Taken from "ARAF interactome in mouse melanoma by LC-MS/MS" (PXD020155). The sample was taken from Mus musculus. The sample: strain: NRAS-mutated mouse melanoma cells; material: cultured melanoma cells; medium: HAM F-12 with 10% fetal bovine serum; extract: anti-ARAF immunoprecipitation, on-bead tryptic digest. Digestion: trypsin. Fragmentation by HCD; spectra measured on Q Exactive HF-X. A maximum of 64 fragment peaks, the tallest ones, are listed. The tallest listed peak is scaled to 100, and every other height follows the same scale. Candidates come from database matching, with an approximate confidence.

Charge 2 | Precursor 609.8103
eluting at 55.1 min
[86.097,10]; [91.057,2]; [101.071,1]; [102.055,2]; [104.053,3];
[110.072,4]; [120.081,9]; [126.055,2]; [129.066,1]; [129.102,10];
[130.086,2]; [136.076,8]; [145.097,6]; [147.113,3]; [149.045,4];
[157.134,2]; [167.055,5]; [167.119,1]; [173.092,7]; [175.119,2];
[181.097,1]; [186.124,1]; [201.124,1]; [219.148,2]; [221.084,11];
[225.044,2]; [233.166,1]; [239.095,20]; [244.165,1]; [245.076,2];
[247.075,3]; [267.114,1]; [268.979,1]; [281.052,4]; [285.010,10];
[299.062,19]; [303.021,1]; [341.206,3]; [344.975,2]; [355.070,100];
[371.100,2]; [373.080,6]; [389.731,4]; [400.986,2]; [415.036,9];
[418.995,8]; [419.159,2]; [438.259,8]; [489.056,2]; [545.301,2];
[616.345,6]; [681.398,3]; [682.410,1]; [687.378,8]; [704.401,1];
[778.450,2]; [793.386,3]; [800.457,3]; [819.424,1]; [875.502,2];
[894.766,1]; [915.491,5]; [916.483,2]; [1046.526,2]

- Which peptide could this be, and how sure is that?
  TAMDLAAEQLR 99%

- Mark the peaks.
  175.119,y1
545.301,y4
616.345,y5
687.378,y6
800.457,y7
915.491,y8
1046.526,y9
173.092,b2
419.159,b4
145.097,a2
86.097,L/I immonium
101.071,Q immonium
102.055,E immonium
104.053,M immonium

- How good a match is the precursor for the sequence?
  Error in ppm: -1.1 (calculated m/z 609.8110).

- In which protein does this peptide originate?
  Myotubularin-related protein 13 (Sbf2, E9PXF8), residues 710 to 720.